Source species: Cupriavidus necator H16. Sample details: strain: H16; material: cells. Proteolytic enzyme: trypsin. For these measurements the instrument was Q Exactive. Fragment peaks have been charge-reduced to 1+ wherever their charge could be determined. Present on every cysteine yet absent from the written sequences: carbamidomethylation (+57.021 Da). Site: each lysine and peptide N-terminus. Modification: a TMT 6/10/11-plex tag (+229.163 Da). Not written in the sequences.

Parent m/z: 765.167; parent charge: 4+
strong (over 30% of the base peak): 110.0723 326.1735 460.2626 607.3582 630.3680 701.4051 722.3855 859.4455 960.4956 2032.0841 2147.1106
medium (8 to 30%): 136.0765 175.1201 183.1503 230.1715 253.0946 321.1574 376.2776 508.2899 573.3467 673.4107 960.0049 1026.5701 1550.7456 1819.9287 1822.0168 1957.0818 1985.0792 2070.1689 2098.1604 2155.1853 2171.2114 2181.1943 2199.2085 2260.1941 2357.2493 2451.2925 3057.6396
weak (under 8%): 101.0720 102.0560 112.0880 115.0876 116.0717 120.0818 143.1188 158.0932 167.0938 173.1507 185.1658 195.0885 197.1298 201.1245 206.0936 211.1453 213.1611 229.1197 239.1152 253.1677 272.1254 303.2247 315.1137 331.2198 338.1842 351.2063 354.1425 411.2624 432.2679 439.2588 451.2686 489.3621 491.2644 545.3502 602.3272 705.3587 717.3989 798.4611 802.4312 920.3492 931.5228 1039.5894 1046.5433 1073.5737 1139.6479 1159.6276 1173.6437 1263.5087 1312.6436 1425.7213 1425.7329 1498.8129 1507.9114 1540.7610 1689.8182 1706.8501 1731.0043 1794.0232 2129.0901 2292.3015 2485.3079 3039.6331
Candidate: TEIGAPIDIVLRPGCYLTHDVGIYR (99%)
Mods: only the fixed ones
Matched intensity: 90%
Bonds covered: 22 of 24
Protein match: Amino acid aldolase or racemase (H16_B1211, Q0K1X3)
Location: 263-287
Protein's organism: Cupriavidus necator
Assignments: Imm-E 102.0560; Imm-H 110.0723; Imm-R-NH3 112.0880; Imm-Y 136.0765; y1-NH3 158.0932; y1 175.1201; PI-CO internal 183.1503; IV-CO internal 185.1658; ID-CO internal 201.1245; PI internal 211.1453; IV internal 213.1611; ID internal 229.1197; intact tag 230.1715; TH internal 239.1152; HD internal 253.0946; DVG internal 272.1254; a1 303.2247; PGC internal 315.1137; y2-NH3 321.1574; PID internal 326.1735; b1 331.2198; y2 338.1842; THD internal 354.1425; a2 432.2679; PIDI internal 439.2588; y3 451.2686; b2 460.2626; y4-NH3 491.2644; y4 508.2899; a3 545.3502; b3 573.3467; y5 607.3582; b4 630.3680; a5 673.4107; b5 701.4051; y6-NH3 705.3587; y6 722.3855; b6 798.4611; y7 859.4455; y16++ 960.0049; y8 960.4956; b8 1026.5701; y9 1073.5737; b9 1139.6479; b19-H2O++ 1159.6276; b12 1507.9114; y13 1550.7456; y14-NH3 1689.8182; y14 1706.8501; a15 1794.0232; y15 1819.9287; b15 1822.0168; a16 1957.0818; b16 1985.0792; y17 2032.0841; a17 2070.1689; b17 2098.1604; y18-H2O 2129.0901; y18 2147.1106; a18 2171.2114; b18-H2O 2181.1943; b18 2199.2085; y19 2260.1941; y20 2357.2493; b20 2451.2925; y22 2485.3079; precursor 3057.6396